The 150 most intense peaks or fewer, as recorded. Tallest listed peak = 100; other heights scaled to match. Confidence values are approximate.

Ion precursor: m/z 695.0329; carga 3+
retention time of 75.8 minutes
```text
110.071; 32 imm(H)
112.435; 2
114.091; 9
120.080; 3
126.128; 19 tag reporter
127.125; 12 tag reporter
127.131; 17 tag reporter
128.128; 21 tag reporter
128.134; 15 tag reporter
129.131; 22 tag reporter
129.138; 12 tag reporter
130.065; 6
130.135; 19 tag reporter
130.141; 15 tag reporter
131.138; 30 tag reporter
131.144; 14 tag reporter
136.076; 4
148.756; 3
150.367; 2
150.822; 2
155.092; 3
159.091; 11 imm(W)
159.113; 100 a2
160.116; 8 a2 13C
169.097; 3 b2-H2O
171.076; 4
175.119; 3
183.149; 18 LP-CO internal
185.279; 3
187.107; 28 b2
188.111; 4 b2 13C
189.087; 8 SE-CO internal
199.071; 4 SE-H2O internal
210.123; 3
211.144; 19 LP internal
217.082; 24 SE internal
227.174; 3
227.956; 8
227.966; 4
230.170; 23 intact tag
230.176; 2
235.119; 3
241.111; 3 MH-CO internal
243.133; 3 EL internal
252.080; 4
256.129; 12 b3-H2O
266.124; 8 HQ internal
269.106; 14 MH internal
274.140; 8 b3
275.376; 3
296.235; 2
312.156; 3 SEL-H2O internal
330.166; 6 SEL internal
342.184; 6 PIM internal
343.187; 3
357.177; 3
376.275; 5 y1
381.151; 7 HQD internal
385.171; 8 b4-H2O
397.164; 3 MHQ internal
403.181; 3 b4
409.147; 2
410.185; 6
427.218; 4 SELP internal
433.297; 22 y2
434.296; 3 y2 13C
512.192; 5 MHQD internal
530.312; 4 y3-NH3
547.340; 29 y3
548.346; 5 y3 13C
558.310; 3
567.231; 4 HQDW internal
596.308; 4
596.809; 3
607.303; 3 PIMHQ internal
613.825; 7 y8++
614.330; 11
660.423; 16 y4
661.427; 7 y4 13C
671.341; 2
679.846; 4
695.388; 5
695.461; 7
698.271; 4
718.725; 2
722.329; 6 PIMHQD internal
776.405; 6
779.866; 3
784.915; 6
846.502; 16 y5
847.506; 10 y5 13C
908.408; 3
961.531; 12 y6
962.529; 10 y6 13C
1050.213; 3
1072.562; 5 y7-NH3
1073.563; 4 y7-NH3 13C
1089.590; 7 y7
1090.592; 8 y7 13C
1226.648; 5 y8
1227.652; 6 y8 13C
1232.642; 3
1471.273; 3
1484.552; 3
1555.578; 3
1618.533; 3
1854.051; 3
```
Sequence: SVSELPIMHQDWLNGK[+229.1629]
ID confidence: confident
PTMs: a TMT 6/10/11-plex tag on K16
Formula: C90[13C]4H148N23[15N]O27S
Calculated mass: 2082.0771 Da
Backbone bonds with an ion: 11 of 15
Observed mass: 2082.077 Da
Order not shown by the fragments: S1-V2, L5-M8

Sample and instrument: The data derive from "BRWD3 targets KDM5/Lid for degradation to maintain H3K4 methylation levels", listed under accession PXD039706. Sample species: Drosophila melanogaster. Experimental condition: material: embryos; time: 18-24 h after egg laying; extract: anti-HA immunoprecipitation; mixed conditions: BRWD3-HA IP and Oregon-R control IP, 3 replicates each. The digest was prepared with trypsin. Which instrument and fragmentation? Orbitrap Fusion and HCD.